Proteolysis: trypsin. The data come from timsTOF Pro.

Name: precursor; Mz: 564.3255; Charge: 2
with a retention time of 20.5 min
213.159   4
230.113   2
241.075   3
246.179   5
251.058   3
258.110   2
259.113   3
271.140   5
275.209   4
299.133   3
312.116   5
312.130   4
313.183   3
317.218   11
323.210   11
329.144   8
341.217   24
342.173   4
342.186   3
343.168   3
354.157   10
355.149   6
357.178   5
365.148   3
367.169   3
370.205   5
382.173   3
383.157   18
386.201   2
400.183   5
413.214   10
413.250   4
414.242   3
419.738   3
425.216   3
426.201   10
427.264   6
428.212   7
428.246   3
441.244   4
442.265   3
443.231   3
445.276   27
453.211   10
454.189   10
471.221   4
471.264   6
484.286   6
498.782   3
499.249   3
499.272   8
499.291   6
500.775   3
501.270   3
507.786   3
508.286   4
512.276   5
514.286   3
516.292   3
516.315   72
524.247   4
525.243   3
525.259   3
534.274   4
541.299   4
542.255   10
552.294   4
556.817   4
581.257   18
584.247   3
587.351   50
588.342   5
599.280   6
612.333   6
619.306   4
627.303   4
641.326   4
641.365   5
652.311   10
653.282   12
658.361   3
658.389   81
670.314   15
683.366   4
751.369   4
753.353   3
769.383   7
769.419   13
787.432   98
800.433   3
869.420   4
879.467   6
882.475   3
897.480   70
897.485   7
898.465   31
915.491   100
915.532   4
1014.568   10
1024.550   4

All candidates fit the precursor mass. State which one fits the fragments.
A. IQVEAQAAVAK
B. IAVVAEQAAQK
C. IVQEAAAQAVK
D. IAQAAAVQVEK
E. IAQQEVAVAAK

Choose C, IVQEAAAQAVK. Matched fragment ions of the b and y series: 8 for A, 2 for B, 16 for C, 3 for D and 4 for E.

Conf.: firm, 99%
Interpreted peaks:
213.16: b2
230.11: int(QE-CO)
246.18: y2
258.11: int(QE)
271.14: int(AAQ)
317.22: y3
323.21: b3-H2O
329.14: int(QEA)
341.22: b3
357.18: int(VQE)
400.18: int(QEAA)
427.26: y4-H2O
428.21: int(VQEA)
428.25: y4-NH3
445.28: y4
498.78: y10-H2O++
499.27: y10-NH3++
499.29: y5-NH3
507.79: y10++
516.32: y5
541.30: b5
587.35: y6
612.33: b6
641.37: y7-NH3
658.39: y7
683.37: b7
769.42: y8-H2O
787.43: y8
882.48: b9
897.48: y9-H2O
898.47: y9-NH3
915.49: y9
1014.57: y10